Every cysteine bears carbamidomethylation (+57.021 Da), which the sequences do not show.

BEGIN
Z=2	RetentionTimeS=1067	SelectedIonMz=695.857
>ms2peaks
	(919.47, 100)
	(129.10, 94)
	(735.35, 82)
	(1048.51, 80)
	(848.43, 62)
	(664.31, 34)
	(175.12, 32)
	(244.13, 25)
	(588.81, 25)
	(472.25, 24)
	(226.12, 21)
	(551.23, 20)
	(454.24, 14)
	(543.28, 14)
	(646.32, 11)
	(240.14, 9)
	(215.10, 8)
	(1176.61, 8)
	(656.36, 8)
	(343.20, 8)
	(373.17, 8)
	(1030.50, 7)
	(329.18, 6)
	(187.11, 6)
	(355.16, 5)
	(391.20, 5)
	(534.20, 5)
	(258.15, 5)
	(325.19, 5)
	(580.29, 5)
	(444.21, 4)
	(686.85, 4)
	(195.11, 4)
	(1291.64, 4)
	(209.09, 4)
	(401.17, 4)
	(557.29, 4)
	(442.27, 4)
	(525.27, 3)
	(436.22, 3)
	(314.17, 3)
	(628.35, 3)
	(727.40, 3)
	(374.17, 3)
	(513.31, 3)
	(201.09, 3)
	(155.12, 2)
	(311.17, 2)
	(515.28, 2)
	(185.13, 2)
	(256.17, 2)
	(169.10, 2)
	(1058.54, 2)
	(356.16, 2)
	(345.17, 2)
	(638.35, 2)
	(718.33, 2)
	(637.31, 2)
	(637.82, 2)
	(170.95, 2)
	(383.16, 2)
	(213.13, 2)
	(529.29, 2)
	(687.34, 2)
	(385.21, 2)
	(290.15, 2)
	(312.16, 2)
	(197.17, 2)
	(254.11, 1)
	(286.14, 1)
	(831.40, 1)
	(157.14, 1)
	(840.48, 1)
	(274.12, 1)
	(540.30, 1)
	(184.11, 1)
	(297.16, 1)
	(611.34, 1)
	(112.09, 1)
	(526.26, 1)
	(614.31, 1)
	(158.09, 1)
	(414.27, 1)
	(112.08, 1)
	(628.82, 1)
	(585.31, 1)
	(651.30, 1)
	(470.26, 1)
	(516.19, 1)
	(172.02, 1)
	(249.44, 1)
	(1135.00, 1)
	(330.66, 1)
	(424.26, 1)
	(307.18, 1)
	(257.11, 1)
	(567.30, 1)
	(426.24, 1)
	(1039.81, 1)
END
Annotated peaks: 919.47 y8 | 735.35 y6 | 1048.51 y9 | 848.43 y7 | 664.31 y5 | 175.12 y1 | 244.13 int(DK) | 588.81 y10 2+ | 472.25 b4 | 551.23 y4 | 454.24 b4-H2O | 543.28 b5 | 646.32 y11 2+ | 240.14 int(KE-H2O) | 215.10 b2 | 1176.61 y10 | 656.36 b6 | 343.20 b3 | 373.17 int(DKE) | 1030.50 y9-H2O | 329.18 int(KEA) | 187.11 a2 | 355.16 int(DKE-H2O) | 391.20 y3 | 534.20 y4-NH3 | 258.15 int(KE) | 325.19 b3-H2O | 444.21 int(DKEA) | 686.85 p-H2O 2+ | 1291.64 y11 | 442.27 int(KEAL) | 525.27 b5-H2O | 314.17 int(EAL) | 727.40 b7 | 374.17 y3-NH3 | 201.09 int(EA) | 311.17 int(KEA-H2O) | 515.28 a5 | 185.13 int(AL) | 256.17 int(ALA) | 638.35 b6-H2O | 718.33 y6-NH3 | 637.31 y11-H2O 2+ | 687.34 p-NH3 2+ | 290.15 y2 | 831.40 y7-NH3 | 157.14 int(AL-CO) | 840.48 b8 | 274.12 int(LC) | 112.09 immonium R-NH3 | 158.09 y1-NH3
Ranked matches:
1. VDKEALALCTDR - 99%
Theoretical neutral mass: 1389.6922 Da | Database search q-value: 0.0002

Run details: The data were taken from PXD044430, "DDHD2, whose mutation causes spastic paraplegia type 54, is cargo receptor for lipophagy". The biological source of the sample is Homo sapiens. The peptides come from proteins digested with trypsin. Spectra from Orbitrap Fusion Lumos, fragmentation method HCD.